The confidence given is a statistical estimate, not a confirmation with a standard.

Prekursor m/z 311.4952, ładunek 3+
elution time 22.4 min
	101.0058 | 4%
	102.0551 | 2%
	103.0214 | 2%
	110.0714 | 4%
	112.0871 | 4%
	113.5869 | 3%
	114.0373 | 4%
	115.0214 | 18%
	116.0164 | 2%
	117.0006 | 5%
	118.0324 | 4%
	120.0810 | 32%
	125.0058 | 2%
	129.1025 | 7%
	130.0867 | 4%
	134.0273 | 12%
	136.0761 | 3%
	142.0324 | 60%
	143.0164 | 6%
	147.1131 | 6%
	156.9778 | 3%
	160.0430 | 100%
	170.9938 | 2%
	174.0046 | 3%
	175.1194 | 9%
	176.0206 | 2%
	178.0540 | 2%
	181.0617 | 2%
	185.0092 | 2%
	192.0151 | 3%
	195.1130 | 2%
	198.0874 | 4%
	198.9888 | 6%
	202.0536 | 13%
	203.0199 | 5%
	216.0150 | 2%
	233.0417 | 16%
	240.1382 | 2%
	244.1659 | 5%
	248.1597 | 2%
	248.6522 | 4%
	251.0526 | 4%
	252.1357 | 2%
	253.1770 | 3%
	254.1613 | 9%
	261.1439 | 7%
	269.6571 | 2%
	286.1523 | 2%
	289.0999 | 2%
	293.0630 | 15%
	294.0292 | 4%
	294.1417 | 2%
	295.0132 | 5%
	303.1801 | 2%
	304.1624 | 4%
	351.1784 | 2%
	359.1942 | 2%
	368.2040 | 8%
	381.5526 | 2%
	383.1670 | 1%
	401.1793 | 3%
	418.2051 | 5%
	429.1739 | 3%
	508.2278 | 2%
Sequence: RPNFNER [95%]
Mods: none
Calculated monoisotopic mass: 931.4624 Da
Error: +1.5 ppm
Share of listed intensity explained: 17%
Backbone bonds with an ion: 5 of 6
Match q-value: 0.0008
Species: Bombyx mori
Precursor neutral mass: 931.464 Da
Annotated peaks:
* 120.0810 = immonium F
* 254.1613 = b(2)
* 175.1194 = y(1)
* 368.2040 = b(3)
* 418.2051 = y(3)
* 304.1624 = y(2)
* 112.0871 = immonium R-NH3
* 401.1793 = y(3)-NH3
* 351.1784 = b(3)-NH3
* 286.1523 = y(2)-H2O
* 102.0551 = immonium E

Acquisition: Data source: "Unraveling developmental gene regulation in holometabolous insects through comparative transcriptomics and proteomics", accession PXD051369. Sample organism: Bombyx mori. Sample details: material: whole animal; time: pupa, day 3 post-pupation; stage: pupa. Digestion was done with trypsin. The measurements used Orbitrap Exploris 480 as the mass spectrometer and HCD for fragmentation.